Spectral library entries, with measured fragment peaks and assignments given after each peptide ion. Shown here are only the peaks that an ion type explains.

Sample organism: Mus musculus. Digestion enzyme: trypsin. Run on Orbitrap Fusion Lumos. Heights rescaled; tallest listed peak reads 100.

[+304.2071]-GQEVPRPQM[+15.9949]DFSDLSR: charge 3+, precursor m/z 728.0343
• add_peak(120.080, 10) [F immonium]
• add_peak(158.092, 14) [y1-NH3]
• add_peak(175.119, 59) [y1]
• add_peak(245.124, 18) [y2-NH3]
• add_peak(262.150, 10) [y2]
• add_peak(305.214, 47) [cleaved tag]
• add_peak(362.235, 11) [b1]
• add_peak(375.234, 100) [y3]
• add_peak(486.282, 12) [b6 2+]
• add_peak(490.294, 11) [b2]
• add_peak(619.337, 45) [b3]
• add_peak(690.408, 13) [a4]
• add_peak(706.351, 12) [y6-H2O]
• add_peak(706.700, 52) [parent-CH4SO 3+]
• add_peak(718.404, 16) [b4]
• add_peak(724.361, 50) [y6]
• add_peak(839.389, 9) [y7]
• add_peak(1147.532, 27) [y10-CH4SO]
• add_peak(1394.730, 18) [b10-CH4SO]
• add_peak(1499.756, 16) [y13-CH4SO]
• add_peak(1743.861, 29) [b13-CH4SO]
Chance of being right: 0.99

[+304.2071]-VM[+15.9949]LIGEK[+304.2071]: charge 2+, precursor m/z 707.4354
• add_peak(305.214, 40) [cleaved tag]
• add_peak(376.287, 78) [a1]
• add_peak(404.282, 80) [b1]
• add_peak(451.319, 54) [y1]
• add_peak(487.319, 32) [b2-CH4SO]
• add_peak(551.318, 24) [b2]
• add_peak(562.350, 4) [y2-H2O]
• add_peak(580.362, 16) [y2]
• add_peak(600.404, 34) [b3-CH4SO]
• add_peak(619.372, 5) [y3-H2O]
• add_peak(636.404, 7) [a3]
• add_peak(637.384, 100) [y3]
• add_peak(664.402, 30) [b3]
• add_peak(713.488, 43) [b4-CH4SO]
• add_peak(749.487, 5) [a4]
• add_peak(750.467, 35) [y4]
• add_peak(770.509, 7) [b5-CH4SO]
• add_peak(777.485, 25) [b4]
• add_peak(834.508, 7) [b5]
• add_peak(863.551, 21) [y5]
• add_peak(899.551, 15) [b6-CH4SO]
• add_peak(946.589, 54) [y6-CH4SO]
• add_peak(963.551, 9) [b6]
• add_peak(1010.584, 11) [y6]
Chance of being right: 0.99

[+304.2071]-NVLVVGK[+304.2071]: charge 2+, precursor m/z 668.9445
• add_peak(305.214, 46) [cleaved tag]
• add_peak(391.262, 7) [a1]
• add_peak(419.257, 61) [b1]
• add_peak(451.319, 51) [y1]
• add_peak(490.330, 26) [a2]
• add_peak(508.341, 81) [y2]
• add_peak(518.325, 69) [b2]
• add_peak(603.414, 8) [a3]
• add_peak(607.409, 73) [y3]
• add_peak(631.409, 100) [b3]
• add_peak(702.481, 11) [a4]
• add_peak(706.477, 38) [y4]
• add_peak(730.477, 90) [b4]
• add_peak(819.560, 28) [y5]
• add_peak(829.545, 52) [b5]
• add_peak(886.567, 10) [b6]
• add_peak(918.630, 9) [y6]
Chance of being right: 0.99